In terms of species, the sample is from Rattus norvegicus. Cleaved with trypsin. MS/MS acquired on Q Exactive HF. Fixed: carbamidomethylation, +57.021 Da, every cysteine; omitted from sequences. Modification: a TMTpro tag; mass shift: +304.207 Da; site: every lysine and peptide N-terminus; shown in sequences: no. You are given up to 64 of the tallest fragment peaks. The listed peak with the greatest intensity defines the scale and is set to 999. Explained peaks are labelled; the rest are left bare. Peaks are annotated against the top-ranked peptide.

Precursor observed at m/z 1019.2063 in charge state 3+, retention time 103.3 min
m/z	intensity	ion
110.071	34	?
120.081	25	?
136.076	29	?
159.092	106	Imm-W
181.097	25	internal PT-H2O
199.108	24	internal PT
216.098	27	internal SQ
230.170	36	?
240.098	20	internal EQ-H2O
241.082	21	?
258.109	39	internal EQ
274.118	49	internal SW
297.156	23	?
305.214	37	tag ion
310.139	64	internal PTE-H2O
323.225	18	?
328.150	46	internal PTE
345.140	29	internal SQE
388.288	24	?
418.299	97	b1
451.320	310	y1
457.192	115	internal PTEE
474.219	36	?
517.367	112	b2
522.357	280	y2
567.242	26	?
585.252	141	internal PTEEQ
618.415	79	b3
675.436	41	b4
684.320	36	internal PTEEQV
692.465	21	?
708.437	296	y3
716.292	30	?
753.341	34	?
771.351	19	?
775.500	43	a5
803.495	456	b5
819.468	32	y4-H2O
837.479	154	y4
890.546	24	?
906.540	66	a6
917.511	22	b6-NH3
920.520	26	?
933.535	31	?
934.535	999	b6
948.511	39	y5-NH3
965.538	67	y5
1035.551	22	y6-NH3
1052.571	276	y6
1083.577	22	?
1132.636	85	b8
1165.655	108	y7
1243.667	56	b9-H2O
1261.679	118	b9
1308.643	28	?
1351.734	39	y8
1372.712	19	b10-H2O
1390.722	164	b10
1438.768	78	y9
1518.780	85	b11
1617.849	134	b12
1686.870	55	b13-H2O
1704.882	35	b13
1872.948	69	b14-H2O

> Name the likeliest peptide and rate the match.
  LVTGQMPTEEQVSWLSQEWAK [99%]